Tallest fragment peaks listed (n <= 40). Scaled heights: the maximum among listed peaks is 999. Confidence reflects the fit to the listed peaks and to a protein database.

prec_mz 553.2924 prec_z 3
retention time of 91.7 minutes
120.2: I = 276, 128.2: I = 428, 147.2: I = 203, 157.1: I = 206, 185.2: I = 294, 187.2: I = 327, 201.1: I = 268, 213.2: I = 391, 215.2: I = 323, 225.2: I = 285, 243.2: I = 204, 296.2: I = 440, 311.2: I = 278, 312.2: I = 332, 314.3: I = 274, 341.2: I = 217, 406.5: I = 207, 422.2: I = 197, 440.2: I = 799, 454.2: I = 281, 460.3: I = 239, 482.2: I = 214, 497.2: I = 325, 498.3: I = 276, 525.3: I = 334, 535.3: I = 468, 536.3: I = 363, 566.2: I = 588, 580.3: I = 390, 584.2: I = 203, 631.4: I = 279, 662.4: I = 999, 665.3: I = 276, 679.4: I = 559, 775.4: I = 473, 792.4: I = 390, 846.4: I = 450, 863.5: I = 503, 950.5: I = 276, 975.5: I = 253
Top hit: (+26)-ADVQGSVEAISDSLLK
Confidence: probable
Bond coverage: 12 of 15
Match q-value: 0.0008
Residues the ladder does not order: A1-D2, S11-D12
Fragment annotation:
y1: 147.2
a2: 185.2
y3++: 187.2
b2: 213.2
y2-NH3: 243.2
b3: 312.2
b4-H2O: 422.2
b4: 440.2
y4: 460.3
b5: 497.2
b6-H2O: 566.2
b6: 584.2
y6: 662.4
b7-H2O: 665.3
y7: 775.4
y8: 846.4
y9: 975.5

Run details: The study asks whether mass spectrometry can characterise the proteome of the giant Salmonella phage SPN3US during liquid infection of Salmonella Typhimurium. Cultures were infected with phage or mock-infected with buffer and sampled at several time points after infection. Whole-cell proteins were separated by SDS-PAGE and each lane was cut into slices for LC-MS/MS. Sample details: organism: Salmonella enterica serovar Typhimurium; material: cells; medium: M9CA medium with glucose. Protein digestion was performed with trypsin. Note that the instrument was Orbitrap Fusion Lumos. The fragment scans are low resolution (about ±0.5 m/z).